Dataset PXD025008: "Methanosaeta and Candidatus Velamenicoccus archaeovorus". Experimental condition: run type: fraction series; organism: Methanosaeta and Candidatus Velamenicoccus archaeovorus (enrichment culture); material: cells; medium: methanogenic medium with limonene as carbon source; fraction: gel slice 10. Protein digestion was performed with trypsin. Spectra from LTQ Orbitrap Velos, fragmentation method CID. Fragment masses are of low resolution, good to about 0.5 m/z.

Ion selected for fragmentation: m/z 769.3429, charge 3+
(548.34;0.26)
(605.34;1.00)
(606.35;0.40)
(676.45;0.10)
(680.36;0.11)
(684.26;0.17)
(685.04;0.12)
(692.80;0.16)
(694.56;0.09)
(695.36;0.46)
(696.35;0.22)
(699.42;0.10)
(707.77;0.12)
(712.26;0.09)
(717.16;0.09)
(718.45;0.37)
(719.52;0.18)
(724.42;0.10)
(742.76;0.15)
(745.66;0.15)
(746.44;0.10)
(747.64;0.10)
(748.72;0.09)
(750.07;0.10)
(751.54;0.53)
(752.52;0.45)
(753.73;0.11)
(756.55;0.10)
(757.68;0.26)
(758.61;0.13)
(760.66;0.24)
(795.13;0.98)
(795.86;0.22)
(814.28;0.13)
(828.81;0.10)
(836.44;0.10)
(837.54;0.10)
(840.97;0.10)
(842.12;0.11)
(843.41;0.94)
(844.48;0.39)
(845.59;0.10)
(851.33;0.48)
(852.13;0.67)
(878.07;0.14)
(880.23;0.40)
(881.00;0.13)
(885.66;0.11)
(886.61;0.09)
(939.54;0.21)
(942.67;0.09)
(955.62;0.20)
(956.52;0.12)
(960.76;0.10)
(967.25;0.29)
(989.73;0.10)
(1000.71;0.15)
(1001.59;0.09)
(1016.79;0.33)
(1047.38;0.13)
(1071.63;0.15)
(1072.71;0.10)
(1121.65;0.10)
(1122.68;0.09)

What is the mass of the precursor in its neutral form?
Computed: 2305.007 Da. Method: (m/z − 1.00728) × 3.

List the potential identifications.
{"SSTFEQAGMFEMGNAIGPFER": 0.99}

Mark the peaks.
548.34 y4, 605.34 y5, 606.35 y5 isotope, 680.36 b6, 718.45 y6, 719.52 y6 isotope, 750.07 y13++, 795.13 b15++, 851.33 b16++, 878.07 y16++, 880.23 b17++, 942.67 y17++

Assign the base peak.
m/z 605.34 represents y5, namely the last 5 residues (GPFER), charge 1+.

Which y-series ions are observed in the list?
y4, y5, y6, y13, y16 and y17.